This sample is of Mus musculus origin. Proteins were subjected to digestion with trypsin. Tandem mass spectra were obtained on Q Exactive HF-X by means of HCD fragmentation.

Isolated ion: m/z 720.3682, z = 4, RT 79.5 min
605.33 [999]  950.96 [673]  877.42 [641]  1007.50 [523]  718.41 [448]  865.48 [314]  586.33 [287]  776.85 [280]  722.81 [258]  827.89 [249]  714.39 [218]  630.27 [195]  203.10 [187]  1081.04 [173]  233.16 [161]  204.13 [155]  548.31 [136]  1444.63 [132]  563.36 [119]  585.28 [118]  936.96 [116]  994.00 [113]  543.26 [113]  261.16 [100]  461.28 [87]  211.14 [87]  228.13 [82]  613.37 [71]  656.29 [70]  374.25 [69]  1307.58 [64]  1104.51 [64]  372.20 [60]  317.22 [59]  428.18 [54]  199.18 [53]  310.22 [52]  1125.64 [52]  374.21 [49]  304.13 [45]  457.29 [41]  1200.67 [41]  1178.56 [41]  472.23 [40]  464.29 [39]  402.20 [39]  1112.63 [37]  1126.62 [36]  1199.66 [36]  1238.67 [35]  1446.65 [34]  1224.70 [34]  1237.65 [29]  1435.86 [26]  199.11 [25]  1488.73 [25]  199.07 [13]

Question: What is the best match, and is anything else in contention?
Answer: RKENGWYDEEHPLVFLFLGSSGIGK (0.99)

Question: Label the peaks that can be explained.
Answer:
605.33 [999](y7)  950.96 [673](b15^2)  877.42 [641](b14^2)  1007.50 [523](b16^2)  718.41 [448](y8)  865.48 [314](y9)  586.33 [287](?)  776.85 [280](?)  722.81 [258](b11^2)  827.89 [249](b13^2)  714.39 [218](?)  630.27 [195](?)  203.10 [187](?)  1081.04 [173](b17^2)  233.16 [161](int FL-CO)  204.13 [155](y2)  548.31 [136](y6)  1444.63 [132](b11)  563.36 [119](?)  585.28 [118](b14^3)  936.96 [116](?)  994.00 [113](?)  543.26 [113](?)  261.16 [100](int FL)  461.28 [87](y5)  211.14 [87](int PL)  228.13 [82](int GIG)  613.37 [71](?)  656.29 [70](?)  374.25 [69](?)  1307.58 [64](b10)  1104.51 [64](?)  372.20 [60](?)  317.22 [59](y3)  428.18 [54](?)  199.18 [53](?)  310.22 [52](int PLV)  1125.64 [52](y11)  374.21 [49](?)  304.13 [45](?)  457.29 [41](int PLVF)  1200.67 [41](?)  1178.56 [41](?)  472.23 [40](?)  464.29 [39](?)  402.20 [39](?)  1112.63 [37](?)  1126.62 [36](?)  1199.66 [36](?)  1238.67 [35](?)  1446.65 [34](?)  1224.70 [34](y12)  1237.65 [29](?)  1435.86 [26](?)  199.11 [25](?)  1488.73 [25](?)  199.07 [13](?)